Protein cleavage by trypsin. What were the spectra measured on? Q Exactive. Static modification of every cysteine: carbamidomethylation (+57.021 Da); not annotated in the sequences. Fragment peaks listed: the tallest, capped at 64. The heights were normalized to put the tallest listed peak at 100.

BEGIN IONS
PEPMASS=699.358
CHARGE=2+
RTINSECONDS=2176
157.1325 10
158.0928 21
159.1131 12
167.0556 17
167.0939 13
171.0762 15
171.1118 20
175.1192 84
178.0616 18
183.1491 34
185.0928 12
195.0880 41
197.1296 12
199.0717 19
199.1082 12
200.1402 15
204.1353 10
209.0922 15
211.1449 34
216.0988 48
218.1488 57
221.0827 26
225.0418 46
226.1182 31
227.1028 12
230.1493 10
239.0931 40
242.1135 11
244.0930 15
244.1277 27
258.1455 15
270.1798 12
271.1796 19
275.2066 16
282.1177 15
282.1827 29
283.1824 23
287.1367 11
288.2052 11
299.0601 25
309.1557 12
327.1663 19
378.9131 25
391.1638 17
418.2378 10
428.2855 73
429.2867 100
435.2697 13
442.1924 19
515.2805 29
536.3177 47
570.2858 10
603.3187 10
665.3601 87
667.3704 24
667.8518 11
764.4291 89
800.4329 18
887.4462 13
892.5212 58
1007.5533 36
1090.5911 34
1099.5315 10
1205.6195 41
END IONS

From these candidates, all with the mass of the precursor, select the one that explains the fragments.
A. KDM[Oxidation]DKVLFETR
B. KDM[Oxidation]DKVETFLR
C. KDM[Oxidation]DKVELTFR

B = KDM[Oxidation]DKVETFLR. Series b and y, matched ions: 7 for A, 10 for B and 8 for C.

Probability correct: 0.99
Identified fragments: 175.1192 -> y1+; 288.2052 -> y2+; 435.2697 -> y3+; 536.3177 -> y4+; 665.3601 -> y5+; 764.4291 -> y6+; 892.5212 -> y7+; 1007.5533 -> y8+; 244.1277 -> b2+; 391.1638 -> b3+; 158.0928 -> y1-NH3+; 271.1796 -> y2-NH3+; 418.2378 -> y3-NH3+; 1090.5911 -> y9-CH4SO+; 1205.6195 -> y10-CH4SO+; 226.1182 -> b2-H2O+; 227.1028 -> b2-NH3+; 327.1663 -> b3-CH4SO+; 442.1924 -> b4-CH4SO+; 570.2858 -> b5-CH4SO+